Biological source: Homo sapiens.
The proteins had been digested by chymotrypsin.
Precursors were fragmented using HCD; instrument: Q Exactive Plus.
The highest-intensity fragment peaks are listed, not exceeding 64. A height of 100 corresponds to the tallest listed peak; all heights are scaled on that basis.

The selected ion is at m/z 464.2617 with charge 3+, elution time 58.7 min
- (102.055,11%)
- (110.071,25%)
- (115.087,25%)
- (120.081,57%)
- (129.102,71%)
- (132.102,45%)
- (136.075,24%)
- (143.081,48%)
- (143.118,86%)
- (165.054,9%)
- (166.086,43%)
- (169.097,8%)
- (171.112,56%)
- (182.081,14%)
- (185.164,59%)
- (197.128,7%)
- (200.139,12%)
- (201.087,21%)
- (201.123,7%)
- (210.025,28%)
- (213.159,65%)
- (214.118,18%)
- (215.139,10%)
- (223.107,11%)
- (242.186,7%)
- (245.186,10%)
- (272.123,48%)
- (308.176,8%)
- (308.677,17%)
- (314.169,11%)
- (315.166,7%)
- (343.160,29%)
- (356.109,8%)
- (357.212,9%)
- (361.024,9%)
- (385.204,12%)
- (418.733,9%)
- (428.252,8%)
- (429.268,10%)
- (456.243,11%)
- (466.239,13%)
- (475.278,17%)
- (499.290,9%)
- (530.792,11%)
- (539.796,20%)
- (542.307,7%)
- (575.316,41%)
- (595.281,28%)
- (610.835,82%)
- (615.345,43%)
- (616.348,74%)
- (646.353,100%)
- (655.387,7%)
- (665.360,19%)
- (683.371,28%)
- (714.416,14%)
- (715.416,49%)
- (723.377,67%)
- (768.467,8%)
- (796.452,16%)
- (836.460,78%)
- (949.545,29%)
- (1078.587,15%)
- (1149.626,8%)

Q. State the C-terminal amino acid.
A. Tyrosine (Y)

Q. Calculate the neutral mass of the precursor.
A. The expression (m/z − 1.00728) × 3 evaluates to 1389.763 Da.

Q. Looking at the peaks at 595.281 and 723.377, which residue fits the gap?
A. The residue matching the gap of 128.096 is lysine (K), residue mass 128.095.

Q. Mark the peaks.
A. Imm-E (102.055); Imm-Y (136.075); a2 (143.118); b2 (171.112); y1 (182.081); int AAA (214.118); int AAE (272.123); int AEI (314.169); int AAAE (343.160); int AAEI (385.204); y7²⁺ (418.733); y4 (466.239); y8²⁺ (475.278); y9-H2O²⁺ (530.792); y9²⁺ (539.796); y10²⁺ (575.316); y5 (595.281); y11²⁺ (610.835); y12²⁺ (646.353); y6 (723.377); y7 (836.460); y8 (949.545); y9 (1078.587); y10 (1149.626)

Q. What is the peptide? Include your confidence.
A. VAAAEILKERGAY (99%)